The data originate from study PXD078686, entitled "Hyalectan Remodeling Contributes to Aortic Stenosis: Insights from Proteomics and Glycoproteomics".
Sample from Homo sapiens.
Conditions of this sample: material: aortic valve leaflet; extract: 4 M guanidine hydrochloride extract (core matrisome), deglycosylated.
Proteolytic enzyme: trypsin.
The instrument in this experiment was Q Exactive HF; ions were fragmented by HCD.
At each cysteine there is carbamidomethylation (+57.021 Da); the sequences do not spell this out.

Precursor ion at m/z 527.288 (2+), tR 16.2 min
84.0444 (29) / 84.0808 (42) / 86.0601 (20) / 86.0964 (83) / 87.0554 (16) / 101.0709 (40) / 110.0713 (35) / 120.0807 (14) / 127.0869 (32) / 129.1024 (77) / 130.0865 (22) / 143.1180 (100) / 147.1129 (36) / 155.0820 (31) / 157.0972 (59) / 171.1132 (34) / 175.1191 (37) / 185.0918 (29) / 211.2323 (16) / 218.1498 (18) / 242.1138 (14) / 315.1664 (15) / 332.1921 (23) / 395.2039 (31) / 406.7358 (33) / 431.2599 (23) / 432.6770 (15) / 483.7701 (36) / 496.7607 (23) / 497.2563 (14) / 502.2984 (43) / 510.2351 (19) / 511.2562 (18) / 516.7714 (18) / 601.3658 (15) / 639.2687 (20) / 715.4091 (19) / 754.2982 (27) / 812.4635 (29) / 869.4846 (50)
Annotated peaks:
m/z 147.1129: y1+ +K
m/z 218.1498: y2+ +A
m/z 332.1921: y3+ +N
m/z 431.2599: y4+ +V
m/z 502.2984: y5+ +A
m/z 601.3658: y6+ +V
m/z 715.4091: y7+ +N
m/z 812.4635: y8+ +P
m/z 406.7358: y8++
m/z 869.4846: y9+ +G
m/z 483.7701: y10++ +P
m/z 185.0918: b2+ +SP
m/z 242.1138: b3+ +G
m/z 129.1024: y1-H2O+
m/z 130.0865: y1-NH3+
m/z 315.1664: y3-NH3+
m/z 157.0972: a2+
m/z 84.0808: imm K-NH3
m/z 87.0554: imm N
Peptide matches:
  SPGPNVAVNAK, probability 99%
PTMs: none | Elemental formula: C45H76N14O15 | Calculated monoisotopic mass: 1052.5615 Da | Intensity explained: 48% | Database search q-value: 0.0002 | Protein's organism: Homo sapiens